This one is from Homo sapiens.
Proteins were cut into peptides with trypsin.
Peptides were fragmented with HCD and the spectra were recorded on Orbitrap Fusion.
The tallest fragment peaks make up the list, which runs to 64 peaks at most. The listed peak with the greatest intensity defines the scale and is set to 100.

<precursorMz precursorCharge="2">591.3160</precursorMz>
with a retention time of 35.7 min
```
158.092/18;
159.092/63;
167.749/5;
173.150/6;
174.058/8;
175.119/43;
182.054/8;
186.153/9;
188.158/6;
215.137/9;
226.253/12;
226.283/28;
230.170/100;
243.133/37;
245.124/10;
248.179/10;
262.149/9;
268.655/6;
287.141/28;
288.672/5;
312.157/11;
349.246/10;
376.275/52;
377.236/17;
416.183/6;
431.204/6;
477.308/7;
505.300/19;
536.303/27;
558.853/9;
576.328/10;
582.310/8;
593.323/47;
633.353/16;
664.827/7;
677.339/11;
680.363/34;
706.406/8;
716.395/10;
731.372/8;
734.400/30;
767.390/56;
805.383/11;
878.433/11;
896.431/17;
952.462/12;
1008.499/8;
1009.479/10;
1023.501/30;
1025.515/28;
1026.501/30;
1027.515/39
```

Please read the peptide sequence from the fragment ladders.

The precursor sits at m/z 591.3160 with charge 2+, so the neutral mass is 1180.617 Da.

Starting from water plus a proton (19.018), the y series reads from the C-terminus:
y1 175.119: +156.101 = R
y2 262.149: +87.030 = S
y 677.339: +415.190 = an unassigned stretch
y 805.383: +128.044 = Q
From the last y ion to the intact peptide (MH+): 376.24 = F with the terminal +229.16

b series from the N-terminal end, starting value H+ (1.007):
b1 377.236: +376.229 = F with the terminal +229.16
b2 505.300: +128.064 = Q
b3 576.328: +71.028 = A
b4 633.353: +57.025 = G
b5 734.400: +101.047 = T
From the end of the b ladder to the whole peptide (MH+, less water): 429.21 = an unassigned stretch

b 734.400 plus y 262.149 differs from the neutral mass plus two protons by 186.08 = W

(+229.16)-FQAGTWSR matches; calculated mass 1180.619 Da.

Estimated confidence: 99%
Peak assignments:
| m/z | ion |
|---|---|
| 175.119 | y1 |
| 262.149 | y2 |
| 677.339 | y6 |
| 805.383 | y7 |
| 377.236 | b1 |
| 505.300 | b2 |
| 576.328 | b3 |
| 633.353 | b4 |
| 734.400 | b5 |
| 158.092 | y1-NH3 |
| 245.124 | y2-NH3 |
| 431.204 | y3-NH3 |
| 716.395 | b5-H2O |
| 349.246 | a1 |
| 477.308 | a2 |
| 706.406 | a5 |
| 582.310 | p-H2O++ |
| 159.092 | Imm-W |
| 230.170 | cleaved tag |